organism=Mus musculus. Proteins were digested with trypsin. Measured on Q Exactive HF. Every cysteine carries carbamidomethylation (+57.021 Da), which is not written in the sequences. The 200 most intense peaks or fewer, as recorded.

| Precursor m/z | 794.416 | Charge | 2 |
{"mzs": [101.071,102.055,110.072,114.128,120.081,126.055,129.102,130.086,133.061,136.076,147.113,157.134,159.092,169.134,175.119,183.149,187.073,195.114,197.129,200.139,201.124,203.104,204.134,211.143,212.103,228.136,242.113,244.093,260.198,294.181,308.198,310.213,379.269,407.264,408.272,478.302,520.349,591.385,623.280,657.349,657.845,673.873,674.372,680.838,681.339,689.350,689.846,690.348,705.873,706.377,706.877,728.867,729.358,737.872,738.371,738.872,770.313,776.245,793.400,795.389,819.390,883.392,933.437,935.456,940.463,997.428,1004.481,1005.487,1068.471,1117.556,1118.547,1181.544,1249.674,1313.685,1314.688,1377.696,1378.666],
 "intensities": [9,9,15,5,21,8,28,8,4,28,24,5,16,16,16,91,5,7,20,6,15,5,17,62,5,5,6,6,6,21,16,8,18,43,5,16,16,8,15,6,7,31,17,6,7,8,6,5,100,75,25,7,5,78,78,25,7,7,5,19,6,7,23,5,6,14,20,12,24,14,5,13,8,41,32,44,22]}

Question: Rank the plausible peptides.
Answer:
- LPPVLANLM[Oxidation]GSM[Oxidation]GAGK (prob. 0.99)

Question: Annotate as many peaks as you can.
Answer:
y1+ 147.113
y2+ 204.134
y7+ 623.280
y8+ 770.313
y9+ 883.392
y10+ 997.428
y11+ 1068.471
y12+ 1181.544
y14+ 1377.696
y14++ 689.350
y15++ 737.872
b2+ 211.143
b3+ 308.198
b4+ 407.264
b5+ 520.349
b6+ 591.385
b13+ 1313.685
y1-H2O+ 129.102
y1-NH3+ 130.086
y11-CH4SO+ 1004.481
y14-CH4SO++ 657.349
y14-NH3++ 680.838
y15-CH4SO++ 705.873
y15-H2O++ 728.867
y15-NH3++ 729.358
a2+ 183.149
a4+ 379.269
int(PV-CO) 169.134
int(PP) 195.114
int(PV) 197.129
int(NL-CO) 200.139
int(NL) 228.136
int(PPV) 294.181
int(PVL) 310.213
int(PPVLA) 478.302
y14-NH3++ iso1 681.339
y14++ iso1 689.846
y14++ iso2 690.348
y15-CH4SO++ iso1 706.377
y15-CH4SO++ iso2 706.877
y15++ iso1 738.371
y15++ iso2 738.872
y11-CH4SO+ iso1 1005.487
b13+ iso1 1314.688

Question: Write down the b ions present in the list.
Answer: b2, b3, b4, b5, b6 and b13.

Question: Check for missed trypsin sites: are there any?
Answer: No missed cleavages.